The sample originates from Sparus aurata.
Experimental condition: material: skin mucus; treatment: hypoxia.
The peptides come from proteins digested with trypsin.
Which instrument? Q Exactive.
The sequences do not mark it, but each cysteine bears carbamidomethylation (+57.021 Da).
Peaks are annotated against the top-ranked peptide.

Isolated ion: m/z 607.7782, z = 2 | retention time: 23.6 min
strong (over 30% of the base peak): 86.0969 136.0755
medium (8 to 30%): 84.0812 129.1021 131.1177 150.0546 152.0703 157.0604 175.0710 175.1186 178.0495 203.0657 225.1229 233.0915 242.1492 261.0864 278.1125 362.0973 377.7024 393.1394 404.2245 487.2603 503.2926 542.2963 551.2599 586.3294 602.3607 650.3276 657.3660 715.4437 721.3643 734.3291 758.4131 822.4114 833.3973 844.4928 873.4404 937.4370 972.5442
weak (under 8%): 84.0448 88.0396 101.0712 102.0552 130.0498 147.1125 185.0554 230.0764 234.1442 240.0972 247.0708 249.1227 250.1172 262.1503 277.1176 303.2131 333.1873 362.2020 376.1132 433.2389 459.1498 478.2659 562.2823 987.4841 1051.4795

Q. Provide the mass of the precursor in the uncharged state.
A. 1213.542 Da = 2 × (m/z − 1.00728).

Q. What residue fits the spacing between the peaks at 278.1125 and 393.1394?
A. The difference is 115.0269, which corresponds to aspartate (D), residue mass 115.0269.

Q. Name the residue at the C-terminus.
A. It is arginine (R).

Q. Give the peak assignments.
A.
- D immonium, 88.0396
- Y immonium, 136.0755
- y1, 175.1186
- a2, 250.1172
- b2-17, 261.0864
- y2, 262.1503
- b2, 278.1125
- y3, 333.1873
- b3-17, 376.1132
- b3, 393.1394
- y4, 404.2245
- y5-64, 487.2603
- y5, 551.2599
- y6-64, 586.3294
- y6, 650.3276
- y7-64, 657.3660
- y7, 721.3643
- y8-64, 758.4131
- y8, 822.4114
- y9-64, 873.4404
- y9, 937.4370
- y10-64, 987.4841
- y10, 1051.4795

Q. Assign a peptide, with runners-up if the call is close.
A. YNDTAVM(ox)AASR - 0.99

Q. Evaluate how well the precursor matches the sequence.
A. +1.7 ppm, based on a calculated m/z of 607.7771.

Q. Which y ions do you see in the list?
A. y1, y2, y3, y4, y5, y6, y7, y8, y9 and y10.